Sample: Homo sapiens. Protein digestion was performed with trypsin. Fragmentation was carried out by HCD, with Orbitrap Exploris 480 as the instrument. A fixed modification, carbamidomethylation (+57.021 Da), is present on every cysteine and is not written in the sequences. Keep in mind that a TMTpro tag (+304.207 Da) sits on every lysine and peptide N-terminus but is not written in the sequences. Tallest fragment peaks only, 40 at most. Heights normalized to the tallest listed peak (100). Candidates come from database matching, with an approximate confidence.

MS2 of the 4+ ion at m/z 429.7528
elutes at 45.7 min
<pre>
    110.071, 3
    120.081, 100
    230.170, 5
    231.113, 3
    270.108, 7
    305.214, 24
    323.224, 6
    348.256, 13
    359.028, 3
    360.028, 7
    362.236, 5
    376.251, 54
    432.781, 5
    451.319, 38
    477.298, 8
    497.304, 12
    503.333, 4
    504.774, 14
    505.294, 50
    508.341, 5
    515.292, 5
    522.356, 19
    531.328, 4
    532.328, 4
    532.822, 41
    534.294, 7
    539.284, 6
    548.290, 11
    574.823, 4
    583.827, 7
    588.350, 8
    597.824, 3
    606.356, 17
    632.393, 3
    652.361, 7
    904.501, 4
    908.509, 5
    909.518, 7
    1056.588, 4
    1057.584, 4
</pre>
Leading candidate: AEFAERSVAK (99%)
Share of listed intensity explained: 79% | Bond coverage: 9 of 9 | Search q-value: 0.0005
Annotated peaks: 451.319 is y1 | 522.356 is y2 | 432.781 is y5++ | 497.304 is y6++ | 532.822 is y7++ | 606.356 is y8++ | 376.251 is b1 | 505.294 is b2 | 652.361 is b3 | 504.774 is b6++ | 548.290 is b7++ | 597.824 is b8++ | 539.284 is b7-H2O++ | 348.256 is a1 | 477.298 is a2 | 120.081 is imm F | 305.214 is tag ion